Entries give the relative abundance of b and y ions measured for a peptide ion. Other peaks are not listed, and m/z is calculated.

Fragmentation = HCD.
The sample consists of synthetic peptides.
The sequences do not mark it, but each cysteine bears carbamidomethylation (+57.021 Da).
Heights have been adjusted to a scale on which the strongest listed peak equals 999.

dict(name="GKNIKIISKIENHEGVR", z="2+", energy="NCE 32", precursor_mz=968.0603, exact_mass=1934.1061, peaks=[(1635.954, 50, "y14"), (1522.870, 410, "y13"), (1394.775, 659, "y12"), (1281.691, 999, "y11"), (1168.607, 969, "y10"), (1095.725, 70, "b10"), (1081.575, 280, "y9"), (982.641, 90, "b9"), (953.480, 340, "y8"), (875.502, 170, "y15++"), (854.546, 120, "b8"), (840.396, 200, "y7"), (818.481, 80, "y14++"), (767.514, 280, "b7"), (761.939, 250, "y13++"), (711.353, 220, "y6"), (654.430, 400, "b6"), (597.310, 110, "y5"), (541.346, 220, "b5"), (460.251, 80, "y4"), (413.251, 500, "b4"), (331.209, 180, "y3"), (300.167, 290, "b3"), (186.124, 270, "b2"), (175.119, 140, "y1")])

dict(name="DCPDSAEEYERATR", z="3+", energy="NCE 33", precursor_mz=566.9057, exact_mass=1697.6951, peaks=[(712.326, 999, "y12++"), (663.800, 170, "y11++"), (606.286, 330, "y10++"), (562.770, 40, "y9++"), (527.252, 20, "y8++"), (503.305, 10, "y4"), (462.730, 30, "y7++"), (398.209, 20, "y6++"), (276.065, 90, "b2"), (175.119, 20, "y1")])

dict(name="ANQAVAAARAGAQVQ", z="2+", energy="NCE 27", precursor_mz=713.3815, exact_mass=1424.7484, peaks=[(1279.687, 110, "b14"), (1240.676, 20, "y13"), (1180.618, 210, "b13"), (1112.617, 290, "y12"), (1052.560, 110, "b12"), (1041.580, 470, "y11"), (981.522, 50, "b11"), (942.512, 999, "y10"), (924.501, 90, "b10"), (871.474, 400, "y9"), (853.464, 110, "b9"), (800.437, 280, "y8"), (729.400, 140, "y7"), (697.363, 80, "b8"), (640.347, 80, "b14++"), (626.326, 90, "b7"), (620.841, 20, "y13++"), (590.813, 140, "b13++"), (573.299, 50, "y6"), (555.289, 110, "b6"), (526.783, 20, "b12++"), (484.251, 200, "b5"), (445.241, 20, "y4"), (427.236, 30, "b9++"), (385.183, 360, "b4"), (374.203, 50, "y3"), (314.146, 330, "b3"), (246.145, 190, "y2"), (186.087, 80, "b2"), (147.076, 210, "y1")])

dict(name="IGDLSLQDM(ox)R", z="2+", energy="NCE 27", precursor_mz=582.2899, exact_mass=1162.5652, peaks=[(1050.488, 509, "y9"), (993.467, 200, "y8"), (878.440, 200, "y7"), (842.425, 40, "b8"), (765.356, 999, "y6"), (727.398, 20, "b7"), (678.324, 430, "y5"), (599.340, 40, "b6"), (565.240, 380, "y4"), (525.748, 40, "y9++"), (497.237, 20, "y8++"), (486.256, 100, "b5"), (439.724, 50, "y7++"), (437.181, 180, "y3"), (399.224, 100, "b4"), (383.182, 20, "y6++"), (339.666, 10, "y5++"), (322.154, 240, "y2"), (286.140, 829, "b3"), (175.119, 40, "y1"), (171.113, 140, "b2")])